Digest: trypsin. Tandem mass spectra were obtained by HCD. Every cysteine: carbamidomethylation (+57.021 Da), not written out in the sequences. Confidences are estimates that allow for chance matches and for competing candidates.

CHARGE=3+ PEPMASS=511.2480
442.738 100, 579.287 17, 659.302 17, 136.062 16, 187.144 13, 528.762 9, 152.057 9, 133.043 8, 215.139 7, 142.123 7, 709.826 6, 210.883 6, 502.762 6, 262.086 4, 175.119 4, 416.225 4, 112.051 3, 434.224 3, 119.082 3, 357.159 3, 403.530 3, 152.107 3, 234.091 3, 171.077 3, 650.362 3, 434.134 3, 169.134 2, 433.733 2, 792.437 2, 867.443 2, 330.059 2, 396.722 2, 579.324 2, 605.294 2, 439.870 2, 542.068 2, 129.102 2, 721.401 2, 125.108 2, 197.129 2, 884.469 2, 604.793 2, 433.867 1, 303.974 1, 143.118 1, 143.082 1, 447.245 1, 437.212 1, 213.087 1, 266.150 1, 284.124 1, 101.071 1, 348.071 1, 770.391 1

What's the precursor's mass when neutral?
1530.722 Da, which is the difference m/z − 1.00728 multiplied by 3.

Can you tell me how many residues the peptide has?
15 residues.

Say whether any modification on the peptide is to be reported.
No reportable modification.

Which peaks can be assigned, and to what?
175.119 -> y1 | 416.225 -> y4 | 884.469 -> y9 | 442.738 -> y9^2 | 528.762 -> y11^2 | 579.287 -> y12^2 | 659.302 -> y13^2 | 439.870 -> y13^3 | 709.826 -> y14^2 | 215.139 -> b2 | 770.391 -> y8-NH3 | 867.443 -> y9-NH3 | 433.733 -> y9-H2O^2 | 434.224 -> y9-NH3^2 | 197.129 -> b2-H2O | 357.159 -> b3-H2O | 187.144 -> a2 | 213.087 -> internal-DP | 234.091 -> internal-TC-CO | 262.086 -> internal-TC | 434.134 -> internal-CTGD | 133.043 -> immonium C(cam)

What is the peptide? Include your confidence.
1. LTCTGDPGASRPGSR (99%)